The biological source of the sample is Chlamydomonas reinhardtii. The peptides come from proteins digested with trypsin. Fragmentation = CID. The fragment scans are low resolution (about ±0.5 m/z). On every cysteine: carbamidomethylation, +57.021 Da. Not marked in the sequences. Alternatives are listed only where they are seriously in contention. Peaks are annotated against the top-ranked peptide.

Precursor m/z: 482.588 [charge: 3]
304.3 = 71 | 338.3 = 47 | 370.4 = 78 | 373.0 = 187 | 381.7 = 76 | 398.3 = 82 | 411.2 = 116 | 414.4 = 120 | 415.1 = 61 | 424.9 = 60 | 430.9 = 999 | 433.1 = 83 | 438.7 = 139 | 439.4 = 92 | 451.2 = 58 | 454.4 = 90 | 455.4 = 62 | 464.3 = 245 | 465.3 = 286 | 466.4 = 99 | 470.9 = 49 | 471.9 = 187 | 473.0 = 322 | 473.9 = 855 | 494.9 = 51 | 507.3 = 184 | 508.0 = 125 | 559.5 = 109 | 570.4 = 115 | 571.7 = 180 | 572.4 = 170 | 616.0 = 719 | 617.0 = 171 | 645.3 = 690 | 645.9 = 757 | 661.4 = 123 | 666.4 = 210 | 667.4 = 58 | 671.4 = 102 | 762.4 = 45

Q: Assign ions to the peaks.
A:
430.9: y11+++
645.3: y11++
473.0: y4
471.9: y8++
507.3: y9++
571.7: y10++
438.7: b8++
414.4: y7++
570.4: y5
433.1: b4
381.7: y10+++
304.3: b3

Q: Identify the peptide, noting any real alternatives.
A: GVFEADTRPNLAR [confident]

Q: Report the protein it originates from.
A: NEDD8-activating enzyme E1 catalytic subunit (CHLRE_12g491500v5, A0A2K3D239), residues 382 to 394.